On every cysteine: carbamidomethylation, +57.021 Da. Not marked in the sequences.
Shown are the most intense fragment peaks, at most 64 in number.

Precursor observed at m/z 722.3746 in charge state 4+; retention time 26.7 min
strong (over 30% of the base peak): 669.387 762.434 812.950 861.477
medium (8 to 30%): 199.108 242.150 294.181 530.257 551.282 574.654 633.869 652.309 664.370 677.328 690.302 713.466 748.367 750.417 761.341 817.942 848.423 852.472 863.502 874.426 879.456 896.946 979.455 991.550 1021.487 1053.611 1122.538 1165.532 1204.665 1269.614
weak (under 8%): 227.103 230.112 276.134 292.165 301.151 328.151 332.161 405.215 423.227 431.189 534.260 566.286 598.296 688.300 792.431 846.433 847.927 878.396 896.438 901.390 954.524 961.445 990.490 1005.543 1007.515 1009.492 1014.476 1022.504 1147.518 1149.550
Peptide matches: {"YKSLCPETWPTWAGRPQDGVAVLVR": "high"}
Calculated monoisotopic mass: 2885.4647 Da | Precursor mass error: +1.6 ppm | Intensity explained: 49% | Backbone bonds with an ion: 10 of 24 | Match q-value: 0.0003 | Measured neutral mass: 2885.469 Da | Residues whose order the peaks leave open: Y1-K2, S3-C5, P6-T8, G14-R15, P16-D18, G19-R25
Fragment ions:
199.108: internal PT
227.103: internal PE
292.165: b2
328.151: internal PET
431.189: b7-NH3(2+)
574.654: y16(3+)
633.869: y12(2+)
652.309: b5
669.387: y13(2+)
713.466: y7
762.434: y14(2+)
812.950: y15(2+)
852.472: y16-H2O(2+)
861.477: y16(2+)
954.524: y17(2+)
961.445: b8-H2O
979.455: b8
1021.487: b17-NH3(2+)
1053.611: y10
1147.518: b9-H2O
1165.532: b9

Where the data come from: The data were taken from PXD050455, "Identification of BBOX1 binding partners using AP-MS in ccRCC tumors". The analysed material came from Homo sapiens. Sample details: material: cell-derived xenograft tumor; extract: HA-agarose immunoprecipitate, tryptic digest. The peptides come from proteins digested with trypsin. Recorded with HCD fragmentation (instrument: Q Exactive HF).